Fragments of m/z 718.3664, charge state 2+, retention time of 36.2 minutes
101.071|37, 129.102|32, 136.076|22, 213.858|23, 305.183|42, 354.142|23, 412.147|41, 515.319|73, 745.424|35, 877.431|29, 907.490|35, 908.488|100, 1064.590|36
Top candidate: KNADFDVSDRIR
Chance of being right: 60%
Competing matches: none
Measured neutral mass: 1434.718 Da
Identified fragments: y6 = 745.424

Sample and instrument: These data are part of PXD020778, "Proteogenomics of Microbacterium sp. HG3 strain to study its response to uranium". The sample material stems from Microbacterium sp. Experimental condition: strain: HG3. The sample was digested using trypsin. Instrument = Q Exactive HF.